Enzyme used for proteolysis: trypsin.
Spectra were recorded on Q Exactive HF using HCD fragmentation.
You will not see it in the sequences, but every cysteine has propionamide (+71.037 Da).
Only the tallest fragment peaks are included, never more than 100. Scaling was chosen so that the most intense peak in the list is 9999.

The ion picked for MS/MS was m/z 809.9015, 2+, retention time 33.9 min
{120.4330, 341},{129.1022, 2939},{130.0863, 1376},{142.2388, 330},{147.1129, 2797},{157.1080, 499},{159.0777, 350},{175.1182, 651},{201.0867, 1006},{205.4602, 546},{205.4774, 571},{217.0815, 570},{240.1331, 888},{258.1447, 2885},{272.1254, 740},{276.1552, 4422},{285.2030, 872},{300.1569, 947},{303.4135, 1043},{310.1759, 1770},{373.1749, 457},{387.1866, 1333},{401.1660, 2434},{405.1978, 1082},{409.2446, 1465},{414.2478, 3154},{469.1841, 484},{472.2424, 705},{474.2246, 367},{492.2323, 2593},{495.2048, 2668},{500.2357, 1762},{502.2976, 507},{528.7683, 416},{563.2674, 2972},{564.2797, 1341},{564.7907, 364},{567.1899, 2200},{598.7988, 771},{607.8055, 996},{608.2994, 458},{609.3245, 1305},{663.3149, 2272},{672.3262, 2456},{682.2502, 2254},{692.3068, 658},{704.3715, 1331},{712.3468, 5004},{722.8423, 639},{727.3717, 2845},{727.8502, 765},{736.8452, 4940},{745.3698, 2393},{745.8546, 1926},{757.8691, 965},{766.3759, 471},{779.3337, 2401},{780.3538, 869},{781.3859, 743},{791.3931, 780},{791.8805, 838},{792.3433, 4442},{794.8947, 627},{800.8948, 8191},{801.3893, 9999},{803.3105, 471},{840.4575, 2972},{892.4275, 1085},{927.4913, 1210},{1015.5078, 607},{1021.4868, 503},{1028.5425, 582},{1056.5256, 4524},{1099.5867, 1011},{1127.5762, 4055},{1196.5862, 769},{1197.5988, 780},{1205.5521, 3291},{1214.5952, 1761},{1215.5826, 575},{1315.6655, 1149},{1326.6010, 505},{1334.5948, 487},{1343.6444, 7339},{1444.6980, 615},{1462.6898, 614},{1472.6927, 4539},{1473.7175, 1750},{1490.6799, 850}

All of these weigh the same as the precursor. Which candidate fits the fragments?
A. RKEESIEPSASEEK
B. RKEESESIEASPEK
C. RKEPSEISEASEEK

C, i.e. RKEPSEISEASEEK. Looking at matched b and y ions, we get 20 for A, 11 for B and 26 for C.

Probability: 99%
Assignments: y1-H2O+ at 129.10; y1-NH3+ at 130.09; y1+ at 147.11; internal AS at 159.08; internal EA at 201.09; internal SE at 217.08; y2-H2O+ at 258.14; y2+ at 276.16; b2+ at 285.20; y3-H2O+ at 387.19; y3+ at 405.20; b3+ at 414.25; y4-H2O+ at 474.22; y4+ at 492.23; b9++ at 528.77; y5+ at 563.27; b10++ at 564.28; b11-H2O++ at 598.80; b11++ at 607.81; b12-H2O++ at 663.31; b12++ at 672.33; y6+ at 692.31; y13-H2O++ at 722.84; b6+ at 727.37; b13-H2O++ at 727.85; b13++ at 736.85; y7+ at 779.33; parent-H2O++ at 800.89; parent-NH3++ at 801.39; b7+ at 840.46; y8+ at 892.43; b8+ at 927.49; a9+ at 1028.54; b9+ at 1056.53; b10+ at 1127.58; b11-H2O+ at 1196.59; b11-H2O+ isotope at 1197.60; y11+ at 1205.55; b11+ at 1214.60; b12-NH3+ at 1326.60; y12+ at 1334.59; b12+ at 1343.64; y13-H2O+ at 1444.70; y13+ at 1462.69; b13+ at 1472.69